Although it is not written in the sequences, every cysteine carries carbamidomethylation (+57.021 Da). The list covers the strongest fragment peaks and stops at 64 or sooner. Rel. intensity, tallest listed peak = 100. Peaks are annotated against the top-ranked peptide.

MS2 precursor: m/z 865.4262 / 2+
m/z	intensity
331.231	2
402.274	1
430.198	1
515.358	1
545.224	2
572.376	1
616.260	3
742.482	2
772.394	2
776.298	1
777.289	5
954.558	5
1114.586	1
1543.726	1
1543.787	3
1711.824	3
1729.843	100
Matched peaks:
331.231 y3
402.274 y4
430.198 b4
515.358 y5
545.224 b5
572.376 y6
616.260 b6
742.482 y8
772.394 y15^2
776.298 b7
954.558 y10
1114.586 y11
1543.787 y15
1729.843 prec
Assignment: ADKDDACPDVAGLAALK
How sure: very strong
Molecular formula: C72H120N20O27S; Calculated monoisotopic mass: 1728.8352 Da; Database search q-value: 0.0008; Cleavage: one end was not made by the enzyme; Order taken from the database: A1-D2, K3-D4, P8-D9, V10-A11, A15-K17

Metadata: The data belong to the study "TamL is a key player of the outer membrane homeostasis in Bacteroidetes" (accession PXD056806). Taxonomy: Flavobacterium johnsoniae. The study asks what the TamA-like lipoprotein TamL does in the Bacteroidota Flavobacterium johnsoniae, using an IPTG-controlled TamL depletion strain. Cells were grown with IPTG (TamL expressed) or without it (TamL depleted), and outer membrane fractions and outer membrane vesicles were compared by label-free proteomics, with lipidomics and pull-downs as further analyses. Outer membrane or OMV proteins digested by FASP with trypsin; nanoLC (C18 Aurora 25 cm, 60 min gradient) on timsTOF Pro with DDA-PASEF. Sample conditions: medium: CYE medium. Digestion of the proteins employed trypsin. Note that the instrument was timsTOF Pro.